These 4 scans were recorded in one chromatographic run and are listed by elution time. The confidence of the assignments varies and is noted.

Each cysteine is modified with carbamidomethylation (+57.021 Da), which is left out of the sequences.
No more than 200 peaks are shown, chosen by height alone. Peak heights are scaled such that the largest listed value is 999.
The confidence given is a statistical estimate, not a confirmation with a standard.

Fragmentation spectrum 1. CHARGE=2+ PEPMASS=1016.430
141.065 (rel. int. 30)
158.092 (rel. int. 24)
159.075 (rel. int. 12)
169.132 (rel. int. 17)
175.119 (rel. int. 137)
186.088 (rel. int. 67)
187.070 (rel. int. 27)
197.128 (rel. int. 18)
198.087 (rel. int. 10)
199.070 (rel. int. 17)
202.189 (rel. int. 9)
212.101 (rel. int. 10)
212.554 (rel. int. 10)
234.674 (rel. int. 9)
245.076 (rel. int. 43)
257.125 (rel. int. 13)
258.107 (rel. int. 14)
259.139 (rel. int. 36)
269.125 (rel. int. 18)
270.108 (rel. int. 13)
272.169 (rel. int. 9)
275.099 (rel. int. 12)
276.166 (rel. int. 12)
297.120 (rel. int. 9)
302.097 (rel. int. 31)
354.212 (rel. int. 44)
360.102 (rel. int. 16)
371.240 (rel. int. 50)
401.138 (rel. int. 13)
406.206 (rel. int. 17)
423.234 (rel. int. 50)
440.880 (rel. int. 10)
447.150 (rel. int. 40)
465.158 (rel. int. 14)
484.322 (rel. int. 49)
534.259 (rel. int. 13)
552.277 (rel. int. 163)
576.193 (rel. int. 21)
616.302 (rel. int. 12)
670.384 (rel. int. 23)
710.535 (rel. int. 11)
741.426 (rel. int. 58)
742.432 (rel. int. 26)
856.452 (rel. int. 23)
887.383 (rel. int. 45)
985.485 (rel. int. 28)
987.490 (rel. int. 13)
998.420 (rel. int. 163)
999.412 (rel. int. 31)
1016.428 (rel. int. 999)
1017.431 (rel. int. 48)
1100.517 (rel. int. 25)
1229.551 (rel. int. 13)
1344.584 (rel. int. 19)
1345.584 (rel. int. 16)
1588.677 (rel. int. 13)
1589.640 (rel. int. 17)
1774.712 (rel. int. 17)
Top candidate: GGAAGEDEDEDEDAGELPVR picked at isotope +1, almost certain
Mods: none
Calculated mass: 2029.8349 Da
Stretches of unproven order: G1-A3, G5-E6, D7-E8, G15-E16, P18-V19
Fragment ions: y1 (175.119) | y3 (371.240) | y4 (484.322) | y6 (670.384) | y7 (741.426) | y8 (856.452) | y9 (985.485) | y10 (1100.517) | y11 (1229.551) | y12 (1344.584) | y14 (1588.677) | y16 (1774.712) | b3 (186.088) | b4 (257.125) | y3-NH3 (354.212) | a3 (158.092) | int. AGE (258.107) | int. GED (302.097) | int. DED (360.102) | y7 iso1 (742.432) | y12 iso1 (1345.584)

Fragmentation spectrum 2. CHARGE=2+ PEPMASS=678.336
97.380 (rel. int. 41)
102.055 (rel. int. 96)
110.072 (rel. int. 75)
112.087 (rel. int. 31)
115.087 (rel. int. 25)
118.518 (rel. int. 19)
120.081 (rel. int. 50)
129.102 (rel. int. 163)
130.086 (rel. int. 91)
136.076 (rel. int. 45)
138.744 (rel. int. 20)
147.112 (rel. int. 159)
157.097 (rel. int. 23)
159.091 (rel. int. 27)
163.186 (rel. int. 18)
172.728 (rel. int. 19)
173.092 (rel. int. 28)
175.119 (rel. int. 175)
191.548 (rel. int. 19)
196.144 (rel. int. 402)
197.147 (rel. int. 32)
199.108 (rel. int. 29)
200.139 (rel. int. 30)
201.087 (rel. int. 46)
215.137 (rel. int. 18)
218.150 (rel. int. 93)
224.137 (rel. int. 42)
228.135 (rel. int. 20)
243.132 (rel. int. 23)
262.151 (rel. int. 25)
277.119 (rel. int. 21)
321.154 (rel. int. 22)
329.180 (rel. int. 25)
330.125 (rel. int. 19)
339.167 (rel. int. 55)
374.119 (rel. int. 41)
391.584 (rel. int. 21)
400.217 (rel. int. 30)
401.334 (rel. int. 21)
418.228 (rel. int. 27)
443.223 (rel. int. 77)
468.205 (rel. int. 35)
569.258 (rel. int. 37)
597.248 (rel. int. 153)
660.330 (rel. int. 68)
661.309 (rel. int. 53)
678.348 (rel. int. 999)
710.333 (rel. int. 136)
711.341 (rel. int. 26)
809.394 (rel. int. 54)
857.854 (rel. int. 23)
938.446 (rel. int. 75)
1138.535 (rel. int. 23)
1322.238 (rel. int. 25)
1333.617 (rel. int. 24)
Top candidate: QID[-18.0106]EELVEAEAK, more likely than not; QIDEELVEAE[-18.0106]AK, less likely; QIDEELVE[-18.0106]AEAK, less likely
Positional isomers that this scan does not fully resolve.
Fragment ions, taking the likeliest candidate: y1 (147.112) | y2 (218.150) | y4 (418.228) | b3 (339.167) | b4 (468.205) | b5 (597.248) | b6 (710.333) | b7 (809.394) | b8 (938.446) | b10 (1138.535) | y1-H2O (129.102) | y1-NH3 (130.086) | y2-H2O (200.139) | y3-H2O (329.180) | y4-H2O (400.217) | b2-H2O (224.137) | b3-H2O (321.154) | a5 (569.258) | E immonium (102.055) | b6 iso1 (711.341)

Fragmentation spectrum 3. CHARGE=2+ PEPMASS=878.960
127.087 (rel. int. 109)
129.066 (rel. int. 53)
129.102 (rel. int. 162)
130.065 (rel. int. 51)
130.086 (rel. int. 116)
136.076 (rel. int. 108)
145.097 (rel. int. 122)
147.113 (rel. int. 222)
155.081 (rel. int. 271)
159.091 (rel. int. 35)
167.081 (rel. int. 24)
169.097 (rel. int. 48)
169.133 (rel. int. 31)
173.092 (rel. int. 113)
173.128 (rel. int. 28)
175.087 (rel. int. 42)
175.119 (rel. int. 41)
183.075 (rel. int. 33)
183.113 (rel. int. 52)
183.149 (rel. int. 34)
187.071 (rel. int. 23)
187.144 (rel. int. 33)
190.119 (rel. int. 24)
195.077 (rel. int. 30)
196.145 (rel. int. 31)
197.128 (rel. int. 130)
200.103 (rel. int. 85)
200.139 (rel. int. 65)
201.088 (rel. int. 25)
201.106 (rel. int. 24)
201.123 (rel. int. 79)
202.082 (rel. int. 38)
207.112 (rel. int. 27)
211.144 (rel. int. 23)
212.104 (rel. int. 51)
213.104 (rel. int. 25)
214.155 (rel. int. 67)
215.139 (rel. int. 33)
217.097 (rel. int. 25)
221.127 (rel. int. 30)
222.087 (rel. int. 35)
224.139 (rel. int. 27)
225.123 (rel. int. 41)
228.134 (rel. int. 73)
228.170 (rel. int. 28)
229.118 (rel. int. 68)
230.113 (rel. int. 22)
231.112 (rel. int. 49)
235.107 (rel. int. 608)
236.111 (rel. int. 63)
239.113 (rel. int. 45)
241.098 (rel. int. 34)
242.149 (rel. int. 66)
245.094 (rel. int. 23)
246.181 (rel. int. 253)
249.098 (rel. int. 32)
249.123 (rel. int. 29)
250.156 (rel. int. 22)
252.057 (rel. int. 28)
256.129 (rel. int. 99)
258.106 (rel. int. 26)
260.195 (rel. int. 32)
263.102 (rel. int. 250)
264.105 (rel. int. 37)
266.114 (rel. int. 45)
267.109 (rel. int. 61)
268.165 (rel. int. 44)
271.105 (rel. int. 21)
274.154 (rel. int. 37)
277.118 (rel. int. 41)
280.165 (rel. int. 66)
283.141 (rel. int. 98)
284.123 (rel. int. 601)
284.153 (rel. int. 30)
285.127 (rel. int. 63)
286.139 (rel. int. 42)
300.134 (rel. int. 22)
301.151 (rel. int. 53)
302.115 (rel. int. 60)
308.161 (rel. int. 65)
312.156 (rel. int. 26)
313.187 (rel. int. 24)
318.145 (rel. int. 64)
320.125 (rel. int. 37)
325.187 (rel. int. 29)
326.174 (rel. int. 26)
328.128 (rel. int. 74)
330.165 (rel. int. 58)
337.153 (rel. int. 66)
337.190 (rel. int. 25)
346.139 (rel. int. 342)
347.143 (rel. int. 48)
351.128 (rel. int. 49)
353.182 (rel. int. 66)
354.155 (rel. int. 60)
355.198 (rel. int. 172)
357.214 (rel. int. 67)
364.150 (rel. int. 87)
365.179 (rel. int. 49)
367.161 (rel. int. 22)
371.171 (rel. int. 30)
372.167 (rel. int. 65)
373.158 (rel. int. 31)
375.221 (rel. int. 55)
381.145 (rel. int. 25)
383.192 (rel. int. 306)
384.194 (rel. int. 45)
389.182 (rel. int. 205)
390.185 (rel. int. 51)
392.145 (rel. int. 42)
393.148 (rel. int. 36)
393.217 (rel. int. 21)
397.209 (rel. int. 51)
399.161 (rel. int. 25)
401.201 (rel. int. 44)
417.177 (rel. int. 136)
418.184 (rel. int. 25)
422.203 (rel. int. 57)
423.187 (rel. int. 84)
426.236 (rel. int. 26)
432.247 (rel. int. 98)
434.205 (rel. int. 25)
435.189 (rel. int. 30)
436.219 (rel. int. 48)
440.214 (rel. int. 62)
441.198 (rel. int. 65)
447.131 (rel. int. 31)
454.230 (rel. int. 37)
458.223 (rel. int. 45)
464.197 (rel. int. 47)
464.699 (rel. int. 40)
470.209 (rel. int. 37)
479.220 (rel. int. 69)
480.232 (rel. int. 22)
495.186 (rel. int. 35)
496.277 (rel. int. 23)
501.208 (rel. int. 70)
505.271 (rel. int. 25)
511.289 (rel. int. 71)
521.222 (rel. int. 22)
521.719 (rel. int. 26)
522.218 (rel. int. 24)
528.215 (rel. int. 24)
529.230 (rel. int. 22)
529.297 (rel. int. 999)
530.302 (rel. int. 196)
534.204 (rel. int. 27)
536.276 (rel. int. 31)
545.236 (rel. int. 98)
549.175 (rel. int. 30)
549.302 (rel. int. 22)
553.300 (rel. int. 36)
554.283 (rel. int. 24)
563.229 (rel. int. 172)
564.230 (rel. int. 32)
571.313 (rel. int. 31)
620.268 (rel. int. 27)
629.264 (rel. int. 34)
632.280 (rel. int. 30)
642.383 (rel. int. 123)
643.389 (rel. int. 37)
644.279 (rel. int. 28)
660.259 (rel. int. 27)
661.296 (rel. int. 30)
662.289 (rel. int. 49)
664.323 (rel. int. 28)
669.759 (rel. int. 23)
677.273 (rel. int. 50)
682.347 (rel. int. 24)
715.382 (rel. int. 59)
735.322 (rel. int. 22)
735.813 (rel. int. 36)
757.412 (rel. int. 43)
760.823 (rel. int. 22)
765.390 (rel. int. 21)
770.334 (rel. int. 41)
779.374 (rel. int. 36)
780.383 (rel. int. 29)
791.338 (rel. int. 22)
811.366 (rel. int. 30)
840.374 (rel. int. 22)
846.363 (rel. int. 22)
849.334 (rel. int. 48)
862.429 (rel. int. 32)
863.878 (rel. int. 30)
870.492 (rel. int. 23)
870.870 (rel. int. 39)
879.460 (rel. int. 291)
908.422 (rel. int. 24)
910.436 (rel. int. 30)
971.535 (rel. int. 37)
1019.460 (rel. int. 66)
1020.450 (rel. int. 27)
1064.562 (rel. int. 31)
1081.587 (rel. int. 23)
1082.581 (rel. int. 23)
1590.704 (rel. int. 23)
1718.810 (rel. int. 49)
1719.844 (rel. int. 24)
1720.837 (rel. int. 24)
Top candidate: DFT[-18.0106]AQIQTLDIPGEVK, more likely than not; DFTAQIQT[-18.0106]LDIPGEVK, less likely
Positional isomers that this scan does not fully resolve.
Fragment ions, taking the likeliest candidate: y1 (147.113) | y2 (246.181) | y3 (375.221) | y4 (432.247) | y5 (529.297) | y6 (642.383) | y7 (757.412) | y8 (870.492) | y9 (971.535) | b2 (263.102) | b3 (346.139) | b4 (417.177) | b5 (545.236) | y1-H2O (129.102) | y1-NH3 (130.086) | y2-H2O (228.170) | y3-H2O (357.214) | y5-H2O (511.289) | y10-H2O (1081.587) | b2-H2O (245.094) | b3-H2O (328.128) | b4-H2O (399.161) | a2 (235.107) | a3 (318.145) | a4 (389.182) | int. PGE-H2O (266.114) | int. IPG (268.165) | int. T[-18.0106]AQ (283.141) | int. PGE (284.123) | int. GEV (286.139) | int. TLD-H2O (312.156) | int. AQI (313.187) | int. TLD (330.165) | int. DIPG (383.192) | int. IPGE (397.209) | int. QTLD (458.223) | a2 iso1 (236.111) | b2 iso1 (264.105) | int. PGE iso1 (285.127) | b3 iso1 (347.143) | int. DIPG iso1 (384.194) | a4 iso1 (390.185) | b4 iso1 (418.184) | y5 iso1 (530.302) | y6 iso1 (643.389) | y10-H2O iso1 (1082.581)

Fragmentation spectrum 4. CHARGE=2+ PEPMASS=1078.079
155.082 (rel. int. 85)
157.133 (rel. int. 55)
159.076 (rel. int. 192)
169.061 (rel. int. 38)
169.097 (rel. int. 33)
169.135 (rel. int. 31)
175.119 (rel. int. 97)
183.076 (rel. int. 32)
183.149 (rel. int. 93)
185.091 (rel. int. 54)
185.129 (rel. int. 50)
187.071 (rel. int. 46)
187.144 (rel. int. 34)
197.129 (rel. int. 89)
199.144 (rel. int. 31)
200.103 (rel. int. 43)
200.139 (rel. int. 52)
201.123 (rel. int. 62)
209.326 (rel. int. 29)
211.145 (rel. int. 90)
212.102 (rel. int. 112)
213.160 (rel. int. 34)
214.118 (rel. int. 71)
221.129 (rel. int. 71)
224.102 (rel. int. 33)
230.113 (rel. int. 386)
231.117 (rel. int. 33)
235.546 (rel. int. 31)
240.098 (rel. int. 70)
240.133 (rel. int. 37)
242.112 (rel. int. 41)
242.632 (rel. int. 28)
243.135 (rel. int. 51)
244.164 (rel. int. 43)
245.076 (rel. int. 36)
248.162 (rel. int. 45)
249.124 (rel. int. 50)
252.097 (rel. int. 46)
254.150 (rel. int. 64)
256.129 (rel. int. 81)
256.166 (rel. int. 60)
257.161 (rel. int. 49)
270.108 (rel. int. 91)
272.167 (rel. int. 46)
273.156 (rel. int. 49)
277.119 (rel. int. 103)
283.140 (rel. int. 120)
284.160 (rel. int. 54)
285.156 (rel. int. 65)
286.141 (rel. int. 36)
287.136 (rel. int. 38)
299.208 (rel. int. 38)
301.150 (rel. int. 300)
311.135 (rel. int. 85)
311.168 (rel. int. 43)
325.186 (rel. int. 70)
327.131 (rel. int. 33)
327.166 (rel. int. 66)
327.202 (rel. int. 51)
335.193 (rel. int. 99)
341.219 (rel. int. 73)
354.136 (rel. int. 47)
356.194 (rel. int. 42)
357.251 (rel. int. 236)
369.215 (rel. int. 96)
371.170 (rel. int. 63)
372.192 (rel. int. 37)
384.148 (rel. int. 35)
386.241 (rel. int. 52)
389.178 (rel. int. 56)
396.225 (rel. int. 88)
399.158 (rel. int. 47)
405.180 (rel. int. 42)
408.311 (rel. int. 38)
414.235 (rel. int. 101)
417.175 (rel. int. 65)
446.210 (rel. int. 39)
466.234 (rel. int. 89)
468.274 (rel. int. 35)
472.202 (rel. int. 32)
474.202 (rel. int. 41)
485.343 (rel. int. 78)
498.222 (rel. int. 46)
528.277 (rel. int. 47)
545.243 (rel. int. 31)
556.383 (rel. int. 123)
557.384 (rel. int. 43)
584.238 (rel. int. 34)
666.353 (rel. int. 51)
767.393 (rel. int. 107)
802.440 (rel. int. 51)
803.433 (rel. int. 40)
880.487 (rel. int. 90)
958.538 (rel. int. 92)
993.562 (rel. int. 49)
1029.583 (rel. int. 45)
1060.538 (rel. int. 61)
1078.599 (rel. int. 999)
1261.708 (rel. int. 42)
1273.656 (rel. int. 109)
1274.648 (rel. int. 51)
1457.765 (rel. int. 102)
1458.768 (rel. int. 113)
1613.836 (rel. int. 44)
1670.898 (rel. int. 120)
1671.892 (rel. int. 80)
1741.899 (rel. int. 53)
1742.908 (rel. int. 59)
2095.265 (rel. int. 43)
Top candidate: SAAALAGGVALDEAGVMDAKPLK, almost certain
Mods: none
Calculated mass: 2154.1355 Da
Stretches of unproven order: S1-A2, G8-V9, A10-L11, D12-E13, G15-V16, M17-D18, P21-K23
Fragment ions: y3 (357.251) | y4 (485.343) | y5 (556.383) | y7 (802.440) | y9 (958.538) | y10 (1029.583) | y12 (1273.656) | y14 (1457.765) | y16 (1613.836) | y17 (1670.898) | y18 (1741.899) | b2 (159.076) | b3 (230.113) | b4 (301.150) | b5 (414.235) | b3-H2O (212.102) | b4-H2O (283.140) | b5-H2O (396.225) | a4 (273.156) | a5 (386.241) | int. AAA (214.118) | int. AAL (256.166) | int. AGGV (285.156) | int. AAAL (327.202) | int. GVAL (341.219) | int. MDAK (446.210) | b3 iso1 (231.117) | y5 iso1 (557.384) | y14 iso1 (1458.768) | y17 iso1 (1671.892) | y18 iso1 (1742.908)

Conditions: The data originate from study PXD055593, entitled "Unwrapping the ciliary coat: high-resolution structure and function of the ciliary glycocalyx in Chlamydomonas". Taxon: Chlamydomonas reinhardtii. Conditions of this sample: strain: M32; genotype: wild type; material: isolated cilia. Protein digestion was performed with trypsin. Recorded with HCD fragmentation (instrument: Q Exactive HF).